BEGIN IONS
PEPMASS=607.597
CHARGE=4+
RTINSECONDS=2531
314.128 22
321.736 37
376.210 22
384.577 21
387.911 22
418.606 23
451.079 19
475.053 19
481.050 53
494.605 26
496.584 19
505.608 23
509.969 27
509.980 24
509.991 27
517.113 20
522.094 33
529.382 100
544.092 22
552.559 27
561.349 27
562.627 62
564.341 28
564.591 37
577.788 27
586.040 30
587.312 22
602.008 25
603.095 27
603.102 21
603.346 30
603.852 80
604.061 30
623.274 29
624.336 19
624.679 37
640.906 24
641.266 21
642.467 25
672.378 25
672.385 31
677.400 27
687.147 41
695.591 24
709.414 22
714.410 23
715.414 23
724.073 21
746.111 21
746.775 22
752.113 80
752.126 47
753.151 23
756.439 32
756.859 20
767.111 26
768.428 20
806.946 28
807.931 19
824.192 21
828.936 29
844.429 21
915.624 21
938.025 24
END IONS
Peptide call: (+42.01)-MLSRLQELRKEEETLLRLK
Assignment confidence: 90%
Other contenders: none
Chemical formula: C105H187N31O32S; Explained intensity: 18%; Cleavages seen: 5 of 18; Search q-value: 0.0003; Protein: snRNA-activating protein complex subunit 5 (Snapc5, Q8R2K7); Protein positions: 1-19; Protein's organism: Mus musculus; Observed mass: 2426.359 Da; Residues whose order the peaks leave open: S3-E7, L8-T14, L16-K19
Peak annotations: 321.736 [y5++]; 509.980 [y12+++]; 529.382 [y4]; 603.095 [p-H2O++++]; 603.346 [p-NH3++++]; 642.467 [y5]; 714.410 [y17+++]; 752.113 [y18+++]

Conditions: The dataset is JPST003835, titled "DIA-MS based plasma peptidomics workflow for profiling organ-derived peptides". The analysed material came from Mus musculus. No protease digestion was performed before the peptides were measured. MS instrument: timsTOF HT.